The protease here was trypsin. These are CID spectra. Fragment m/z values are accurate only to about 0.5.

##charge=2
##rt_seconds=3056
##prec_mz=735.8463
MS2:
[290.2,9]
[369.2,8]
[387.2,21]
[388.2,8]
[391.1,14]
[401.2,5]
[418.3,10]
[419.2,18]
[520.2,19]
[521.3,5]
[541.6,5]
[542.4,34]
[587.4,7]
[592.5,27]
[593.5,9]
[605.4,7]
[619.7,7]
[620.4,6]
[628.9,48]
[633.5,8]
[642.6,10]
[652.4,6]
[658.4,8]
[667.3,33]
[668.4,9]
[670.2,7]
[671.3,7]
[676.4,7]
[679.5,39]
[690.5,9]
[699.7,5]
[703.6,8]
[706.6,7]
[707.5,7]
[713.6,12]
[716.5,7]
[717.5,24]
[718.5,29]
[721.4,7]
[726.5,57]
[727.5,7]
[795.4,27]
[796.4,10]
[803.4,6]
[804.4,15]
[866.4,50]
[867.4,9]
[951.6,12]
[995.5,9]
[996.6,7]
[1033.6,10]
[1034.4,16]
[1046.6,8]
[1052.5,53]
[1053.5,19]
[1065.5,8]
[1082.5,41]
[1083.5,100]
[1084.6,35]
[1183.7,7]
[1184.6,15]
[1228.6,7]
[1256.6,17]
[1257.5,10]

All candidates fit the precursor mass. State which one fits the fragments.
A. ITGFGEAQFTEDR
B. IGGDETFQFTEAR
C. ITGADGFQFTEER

Result: A, ITGFGEAQFTEDR. b and y ion matches: 15 for A, 2 for B and 3 for C.

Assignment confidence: secure, 99%
Explained peaks:
| m/z | ion |
|---|---|
| 290.2 | y(2) |
| 520.2 | y(4) |
| 667.3 | y(5) |
| 795.4 | y(6) |
| 866.4 | y(7) |
| 995.5 | y(8) |
| 1052.5 | y(9) |
| 1256.6 | y(11) |
| 628.9 | y(11) 2+ |
| 679.5 | y(12) 2+ |
| 605.4 | b(6) |
| 676.4 | b(7) |
| 804.4 | b(8) |
| 951.6 | b(9) |
| 587.4 | b(6)-H2O |
| 658.4 | b(7)-H2O |
| 419.2 | y(3) or b(4) |
| 1034.4 | y(9)-H2O or b(10)-H2O |
| 726.5 | p-H2O 2+ |
| 521.3 | y(4) iso1 |
| 668.4 | y(5) iso1 |
| 796.4 | y(6) iso1 |
| 867.4 | y(7) iso1 |
| 996.6 | y(8) iso1 |
| 1053.5 | y(9) iso1 |
| 1257.5 | y(11) iso1 |